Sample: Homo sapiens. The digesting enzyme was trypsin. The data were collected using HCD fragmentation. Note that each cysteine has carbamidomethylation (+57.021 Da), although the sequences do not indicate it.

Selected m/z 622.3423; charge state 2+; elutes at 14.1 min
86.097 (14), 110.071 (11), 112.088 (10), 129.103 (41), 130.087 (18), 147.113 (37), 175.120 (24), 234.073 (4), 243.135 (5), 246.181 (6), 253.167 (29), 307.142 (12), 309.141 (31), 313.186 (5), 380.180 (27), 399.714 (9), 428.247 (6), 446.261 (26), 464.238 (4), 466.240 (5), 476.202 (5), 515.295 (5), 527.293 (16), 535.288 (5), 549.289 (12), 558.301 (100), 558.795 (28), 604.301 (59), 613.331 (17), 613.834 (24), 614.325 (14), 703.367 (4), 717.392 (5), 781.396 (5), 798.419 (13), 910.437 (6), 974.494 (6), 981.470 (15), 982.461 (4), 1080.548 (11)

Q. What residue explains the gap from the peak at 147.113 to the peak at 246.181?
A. Peak-to-peak difference 99.068; matches valine (V), residue mass 99.068.

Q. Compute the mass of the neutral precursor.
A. Evaluating 2 × (m/z − 1.00728) gives 1242.670 Da.

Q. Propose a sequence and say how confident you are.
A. IRQERDEAVK, probability 99%

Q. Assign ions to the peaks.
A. 86.097 (L/I immonium), 112.088 (R-NH3 immonium), 129.103 (y1-H2O), 130.087 (y1-NH3), 147.113 (y1), 246.181 (y2), 253.167 (b2-NH3), 399.714 (b6++), 428.247 (y4-H2O), 446.261 (y4), 464.238 (b7++), 527.293 (b4), 549.289 (b9++), 613.331 (precursor-H2O++), 613.834 (precursor-NH3++), 717.392 (y6), 781.396 (b6-NH3), 798.419 (b6), 910.437 (b7-NH3), 974.494 (y8), 981.470 (b8-NH3), 1080.548 (b9-NH3)

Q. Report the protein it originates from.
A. Shootin-1 (SHTN1, A0MZ66), residues 41 to 50.